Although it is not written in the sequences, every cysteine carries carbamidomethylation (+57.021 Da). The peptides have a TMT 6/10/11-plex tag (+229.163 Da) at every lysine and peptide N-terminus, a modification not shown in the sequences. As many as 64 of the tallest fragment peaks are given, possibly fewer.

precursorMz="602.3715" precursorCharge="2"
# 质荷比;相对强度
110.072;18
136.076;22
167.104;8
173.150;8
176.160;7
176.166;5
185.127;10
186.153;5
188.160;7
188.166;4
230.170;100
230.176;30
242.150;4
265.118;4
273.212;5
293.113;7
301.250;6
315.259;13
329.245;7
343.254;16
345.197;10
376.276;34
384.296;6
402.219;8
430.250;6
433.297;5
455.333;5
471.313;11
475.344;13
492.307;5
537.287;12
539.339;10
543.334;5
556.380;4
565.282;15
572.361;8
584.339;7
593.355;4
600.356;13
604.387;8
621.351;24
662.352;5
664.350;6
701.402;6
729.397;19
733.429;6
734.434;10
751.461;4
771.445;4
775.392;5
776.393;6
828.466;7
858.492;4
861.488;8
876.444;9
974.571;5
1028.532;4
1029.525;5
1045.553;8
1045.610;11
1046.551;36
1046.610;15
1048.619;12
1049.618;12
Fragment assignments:
376.28  y1
475.34  y2
430.25  b2
543.33  b3
729.40  b5
828.47  b6
273.21  a1
701.40  a5
230.17  tag ion
ID: AEIEGVK
Estimated probability: 0.55

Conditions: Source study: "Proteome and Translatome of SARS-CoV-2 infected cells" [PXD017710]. Species of origin: Homo sapiens. Recorded for this sample: run type: fraction series; material: cells; fraction: 3. Proteolytic enzyme: trypsin. Instrument used: Q Exactive HF. Fragmentation used: HCD.